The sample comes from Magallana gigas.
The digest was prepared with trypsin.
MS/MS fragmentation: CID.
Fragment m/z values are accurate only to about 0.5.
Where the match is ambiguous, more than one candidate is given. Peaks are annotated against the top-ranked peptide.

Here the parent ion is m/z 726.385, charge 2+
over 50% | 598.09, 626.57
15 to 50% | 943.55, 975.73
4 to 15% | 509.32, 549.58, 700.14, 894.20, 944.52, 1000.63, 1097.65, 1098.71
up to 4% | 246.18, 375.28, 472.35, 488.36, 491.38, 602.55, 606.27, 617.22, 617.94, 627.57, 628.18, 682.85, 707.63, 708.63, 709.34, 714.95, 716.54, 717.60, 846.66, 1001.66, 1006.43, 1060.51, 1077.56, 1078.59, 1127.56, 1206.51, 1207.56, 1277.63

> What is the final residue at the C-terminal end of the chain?
Arginine, written R.

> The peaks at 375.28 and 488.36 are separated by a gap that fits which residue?
The residue matching the gap of 113.08 is leucine or isoleucine (L/I), residue mass 113.08.

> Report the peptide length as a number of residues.
14 residues.

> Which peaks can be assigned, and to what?
246.18: y2
375.28: y3
488.36: y4
943.55: y8
1000.63: y9
1097.65: y10
549.58: y10++
598.09: y11++
626.57: y12++
509.32: b6
1077.56: b11
491.38: b6-H2O
717.60: parent-H2O++
944.52: y8 M+1
1001.66: y9 M+1
1078.59: b11 M+1
1098.71: y10 M+1

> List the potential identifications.
SLGPPGPPFNIEAR
Certainty: 0.99